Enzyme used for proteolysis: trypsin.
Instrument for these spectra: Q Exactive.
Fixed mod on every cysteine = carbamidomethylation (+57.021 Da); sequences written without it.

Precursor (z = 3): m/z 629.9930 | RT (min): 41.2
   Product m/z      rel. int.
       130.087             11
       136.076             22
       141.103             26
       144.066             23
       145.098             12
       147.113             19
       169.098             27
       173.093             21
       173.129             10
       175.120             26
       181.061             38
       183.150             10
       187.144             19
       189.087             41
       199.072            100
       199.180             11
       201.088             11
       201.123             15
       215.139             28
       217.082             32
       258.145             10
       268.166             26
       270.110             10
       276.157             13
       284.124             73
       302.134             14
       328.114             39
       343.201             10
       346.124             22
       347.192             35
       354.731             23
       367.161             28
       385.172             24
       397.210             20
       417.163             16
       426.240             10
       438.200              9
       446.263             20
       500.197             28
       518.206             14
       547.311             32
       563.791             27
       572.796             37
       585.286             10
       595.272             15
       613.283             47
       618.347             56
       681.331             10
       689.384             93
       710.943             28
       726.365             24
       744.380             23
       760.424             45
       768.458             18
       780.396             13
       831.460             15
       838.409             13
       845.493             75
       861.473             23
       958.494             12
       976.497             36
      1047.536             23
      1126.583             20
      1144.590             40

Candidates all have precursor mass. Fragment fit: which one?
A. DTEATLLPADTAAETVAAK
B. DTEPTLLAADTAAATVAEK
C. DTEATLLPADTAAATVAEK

Option C.

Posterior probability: 99%
Fragment annotation: y1 (147.11), y2 (276.16), y3 (347.19), y4 (446.26), y5 (547.31), y6 (618.35), y7 (689.38), y8 (760.42), y9 (861.47), y10 (976.50), y11 (1047.54), y12 (1144.59), y12²⁺ (572.80), b2 (217.08), b3 (346.12), b4 (417.16), b5 (518.21), b7 (744.38), y1-NH3 (130.09), y2-H2O (258.15), y10-H2O (958.49), y12-H2O (1126.58), y12-H2O²⁺ (563.79), b2-H2O (199.07), b3-H2O (328.11), b5-H2O (500.20), b6-H2O (613.28), b7-H2O (726.37), a2 (189.09), int(PA-CO) (141.10), int(AT-CO) (145.10), int(PA) (169.10), int(AT) (173.09), int(TV-CO) (173.13), int(TL-CO) (187.14), int(EA) (201.09), int(TV) (201.12), int(TL) (215.14), int(PAD) (284.12), int(TEA) (302.13), int(AATV) (343.20), int(PADT) (385.17), int(LPAD) (397.21)